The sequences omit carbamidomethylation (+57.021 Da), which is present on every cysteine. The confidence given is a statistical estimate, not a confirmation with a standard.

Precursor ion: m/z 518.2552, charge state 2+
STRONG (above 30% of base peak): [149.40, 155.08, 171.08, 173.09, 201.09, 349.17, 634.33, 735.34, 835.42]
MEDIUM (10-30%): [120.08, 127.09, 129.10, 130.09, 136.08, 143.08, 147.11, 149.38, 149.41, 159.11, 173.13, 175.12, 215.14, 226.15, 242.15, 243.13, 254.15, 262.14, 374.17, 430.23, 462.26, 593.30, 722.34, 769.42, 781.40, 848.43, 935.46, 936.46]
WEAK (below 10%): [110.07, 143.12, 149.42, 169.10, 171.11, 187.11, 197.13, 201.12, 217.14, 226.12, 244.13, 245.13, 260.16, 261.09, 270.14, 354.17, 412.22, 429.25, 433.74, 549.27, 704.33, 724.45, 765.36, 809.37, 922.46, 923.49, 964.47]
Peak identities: y1 147.11, y2 262.14, y3 349.17, y4 462.26, y5 593.30, y6 722.34, y7 835.42, y8 964.47, b2 201.09, y1-H2O 129.10, y1-NH3 130.09, y2-H2O 244.13, y6-H2O 704.33, a2 173.09, internal LEM 374.17
Suggested sequence: AELEMLSDK (prob. 0.99)
Modified residues: none | Monoisotopic mass: 1034.4954 Da | Bonds covered: 8 of 8 | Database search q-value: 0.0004 | Protein: Utrophin (Utrn, E9Q6R7) | Order not shown by the fragments: none

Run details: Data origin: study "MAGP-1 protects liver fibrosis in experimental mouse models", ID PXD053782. Source species: Mus musculus. Experimental condition: material: liver extracellular matrix scaffold; genotype: wild type (Mfap2+/+ littermate); treatment: carbon tetrachloride (CCl4) injection; time: 8 weeks of CCl4; extract: decellularized insoluble matrix, in-solution digest. Proteolysis: trypsin. Note that the data were acquired on LTQ Orbitrap Elite with HCD fragmentation.